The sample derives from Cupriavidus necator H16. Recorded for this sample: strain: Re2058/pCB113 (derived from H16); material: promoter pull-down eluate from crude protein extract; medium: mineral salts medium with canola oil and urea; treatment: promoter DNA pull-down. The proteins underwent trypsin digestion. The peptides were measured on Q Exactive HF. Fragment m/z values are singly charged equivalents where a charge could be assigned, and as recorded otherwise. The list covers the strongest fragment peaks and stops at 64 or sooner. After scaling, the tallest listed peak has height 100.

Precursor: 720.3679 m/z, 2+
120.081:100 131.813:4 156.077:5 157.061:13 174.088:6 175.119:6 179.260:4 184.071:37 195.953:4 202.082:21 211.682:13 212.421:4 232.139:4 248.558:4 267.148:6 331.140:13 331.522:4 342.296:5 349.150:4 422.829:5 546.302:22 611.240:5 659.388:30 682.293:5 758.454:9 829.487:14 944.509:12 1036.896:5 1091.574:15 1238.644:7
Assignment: [+57.0215]-GSFFDAVIGSVAGR (0.70)
Observed mass: 1438.721 Da
Identified fragments: 175.12 is y1, 232.14 is y2, 546.30 is y6, 659.39 is y7, 758.45 is y8, 829.49 is y9, 944.51 is y10, 1091.57 is y11, 1238.64 is y12, 202.08 is b2, 349.15 is b3, 611.24 is b5, 682.29 is b6, 184.07 is b2-H2O, 331.14 is b3-H2O, 174.09 is a2, 120.08 is F immonium